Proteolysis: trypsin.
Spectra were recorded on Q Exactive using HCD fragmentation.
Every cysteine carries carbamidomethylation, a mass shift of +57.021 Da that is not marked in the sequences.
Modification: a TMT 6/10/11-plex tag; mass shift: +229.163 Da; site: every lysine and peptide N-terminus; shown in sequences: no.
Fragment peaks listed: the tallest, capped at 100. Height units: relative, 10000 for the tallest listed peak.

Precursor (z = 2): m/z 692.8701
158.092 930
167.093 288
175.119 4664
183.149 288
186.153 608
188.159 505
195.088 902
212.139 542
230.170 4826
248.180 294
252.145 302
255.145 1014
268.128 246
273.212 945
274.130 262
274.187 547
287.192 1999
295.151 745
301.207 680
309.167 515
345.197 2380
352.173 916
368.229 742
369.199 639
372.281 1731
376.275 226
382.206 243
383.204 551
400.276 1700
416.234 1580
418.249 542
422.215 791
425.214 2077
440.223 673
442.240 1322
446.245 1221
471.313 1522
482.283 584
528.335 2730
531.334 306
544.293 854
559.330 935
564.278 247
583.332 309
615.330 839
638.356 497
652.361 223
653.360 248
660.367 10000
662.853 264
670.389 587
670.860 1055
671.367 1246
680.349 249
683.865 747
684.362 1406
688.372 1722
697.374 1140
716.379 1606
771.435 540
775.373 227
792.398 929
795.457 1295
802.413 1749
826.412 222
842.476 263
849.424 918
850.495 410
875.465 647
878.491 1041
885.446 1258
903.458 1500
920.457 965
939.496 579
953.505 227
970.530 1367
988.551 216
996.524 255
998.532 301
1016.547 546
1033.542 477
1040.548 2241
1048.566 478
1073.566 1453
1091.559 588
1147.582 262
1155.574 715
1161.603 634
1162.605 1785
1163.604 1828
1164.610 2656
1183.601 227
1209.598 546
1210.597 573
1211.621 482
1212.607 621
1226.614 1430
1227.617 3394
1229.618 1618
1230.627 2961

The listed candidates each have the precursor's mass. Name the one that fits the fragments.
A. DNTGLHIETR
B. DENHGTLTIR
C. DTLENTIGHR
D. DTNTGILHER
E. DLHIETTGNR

Answer: C (DTLENTIGHR). For the b and y ions, the match counts are 3 for A, 3 for B, 16 for C, 5 for D and 3 for E.

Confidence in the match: 99%
Identified fragments: {"158.09": "y1-NH3", "175.12": "y1", "230.17": "tag ion", "295.15": "y2-NH3", "345.20": "b1", "352.17": "y3-NH3", "369.20": "y3", "418.25": "a2", "446.25": "b2", "482.28": "y4", "531.33": "a3", "559.33": "b3", "583.33": "y5", "680.35": "y6-NH3", "683.87": "p-H2O++", "684.36": "p-NH3++", "688.37": "b4", "697.37": "y6", "802.41": "b5", "826.41": "y7", "875.47": "a6", "885.45": "b6-H2O", "903.46": "b6", "939.50": "y8", "988.55": "a7", "998.53": "b7-H2O", "1016.55": "b7", "1040.55": "y9", "1073.57": "b8"}